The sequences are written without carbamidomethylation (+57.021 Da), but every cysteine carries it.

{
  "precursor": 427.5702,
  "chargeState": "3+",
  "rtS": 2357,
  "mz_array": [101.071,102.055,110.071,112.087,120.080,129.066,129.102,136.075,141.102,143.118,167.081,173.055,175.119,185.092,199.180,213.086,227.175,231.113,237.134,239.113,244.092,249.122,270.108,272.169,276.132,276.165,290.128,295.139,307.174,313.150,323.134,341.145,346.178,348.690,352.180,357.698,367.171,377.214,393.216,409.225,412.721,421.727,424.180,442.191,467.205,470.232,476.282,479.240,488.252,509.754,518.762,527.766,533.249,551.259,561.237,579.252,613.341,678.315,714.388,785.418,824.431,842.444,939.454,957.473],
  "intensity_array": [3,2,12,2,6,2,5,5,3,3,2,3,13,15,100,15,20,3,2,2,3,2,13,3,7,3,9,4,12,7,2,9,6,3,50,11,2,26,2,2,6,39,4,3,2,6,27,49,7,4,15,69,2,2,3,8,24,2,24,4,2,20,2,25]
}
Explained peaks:
- 175.119: y1 +R
- 276.165: y2 +T
- 377.214: y3 +T
- 476.282: y4 +V
- 613.341: y5 +H
- 307.174: y5^2
- 714.388: y6 +T
- 357.698: y6^2
- 785.418: y7 +A
- 393.216: y7^2
- 842.444: y8 +G
- 421.727: y8^2
- 957.473: y9 +D
- 479.240: y9^2
- 527.766: y10^2 +P
- 352.180: y10^3
- 227.175: b2 +LI
- 348.690: y6-H2O^2
- 824.431: y8-H2O
- 412.721: y8-H2O^2
- 939.454: y9-H2O
- 470.232: y9-H2O^2
- 518.762: y10-H2O^2
- 199.180: a2
- 101.071: internal-GA-CO
- 129.066: internal-GA
- 173.055: internal-DG
- 185.092: internal-PD-CO
- 213.086: internal-PD
- 237.134: internal-HV
- 239.113: internal-TH
- 244.092: internal-DGA
- 270.108: internal-PDG
- 341.145: internal-PDGA
- 367.171: internal-GATH
- 442.191: internal-PDGAT
- 579.252: internal-PDGATH
- 110.071: imm H
- 112.087: imm R-NH3
Interpretation: LIPDGATHVTTR (prob. 99%)
Explained intensity: 87%; Neutral mass: 1279.689 Da; Residues the ladder does not order: none

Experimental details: The sample analysed here came from Marchantia polymorpha. Conditions of this sample: run type: fraction series; material: thallus with rhizoids; pooled conditions: Tak-1, Tak-2, Mpfer-1, Mpmri-1; extract: strong cation exchange fractionation; fraction: SCX fraction 8. Digestion was done with trypsin. The mass spectrometer used was Q Exactive Plus, with HCD as the fragmentation method.